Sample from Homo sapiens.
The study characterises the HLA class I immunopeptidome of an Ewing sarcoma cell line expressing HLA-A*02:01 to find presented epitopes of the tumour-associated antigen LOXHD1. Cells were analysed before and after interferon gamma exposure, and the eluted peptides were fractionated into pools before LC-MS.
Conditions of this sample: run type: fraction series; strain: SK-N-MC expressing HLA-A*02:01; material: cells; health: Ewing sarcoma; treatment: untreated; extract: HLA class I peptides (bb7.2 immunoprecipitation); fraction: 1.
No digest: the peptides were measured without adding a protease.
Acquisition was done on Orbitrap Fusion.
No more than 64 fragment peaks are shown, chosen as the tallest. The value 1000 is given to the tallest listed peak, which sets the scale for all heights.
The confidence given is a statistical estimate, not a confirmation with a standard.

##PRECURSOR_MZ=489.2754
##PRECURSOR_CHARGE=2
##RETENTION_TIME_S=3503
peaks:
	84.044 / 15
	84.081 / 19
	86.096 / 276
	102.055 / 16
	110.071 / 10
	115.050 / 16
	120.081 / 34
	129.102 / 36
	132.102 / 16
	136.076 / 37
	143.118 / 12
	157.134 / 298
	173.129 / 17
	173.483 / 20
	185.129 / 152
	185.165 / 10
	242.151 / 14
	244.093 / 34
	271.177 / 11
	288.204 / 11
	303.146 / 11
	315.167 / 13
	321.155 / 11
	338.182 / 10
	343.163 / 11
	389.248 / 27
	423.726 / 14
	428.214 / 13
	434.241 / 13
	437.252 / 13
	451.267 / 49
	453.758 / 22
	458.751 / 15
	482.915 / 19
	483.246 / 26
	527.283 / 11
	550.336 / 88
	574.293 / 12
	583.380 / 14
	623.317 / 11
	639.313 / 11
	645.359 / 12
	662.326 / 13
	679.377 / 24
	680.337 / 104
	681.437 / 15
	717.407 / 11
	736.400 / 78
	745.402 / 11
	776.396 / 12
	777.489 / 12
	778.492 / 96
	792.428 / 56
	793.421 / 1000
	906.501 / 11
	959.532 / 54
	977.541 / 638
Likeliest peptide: ALGGEVYRL (confident, 99%)
PTMs: none
Molecular formula: C44H72N12O13
Bond coverage: 8 of 8
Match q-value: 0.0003
From protein: Protein Spindly (SPDL1, Q96EA4)
Protein positions: 472-480
Protein's organism: Homo sapiens
Order not shown by the fragments: none
Fragment annotation:
  793.421 y7
  977.541 parent
  157.134 a2
  86.096 immonium L/I
  185.129 b2
  550.336 y4
  736.400 y6
  451.267 y3
  136.076 immonium Y
  244.093 GGE internal
  679.377 y5
  453.758 y8^2+
  132.102 y1
  102.055 immonium E
  115.050 GG internal
  84.044 immonium E-18
  423.726 b8^2+
  242.151 b3
  428.214 b5
  434.241 y3-17
  776.396 y7-17
  527.283 b6
  271.177 y2-17
  343.163 GGEV internal
  906.501 y8
  288.204 y2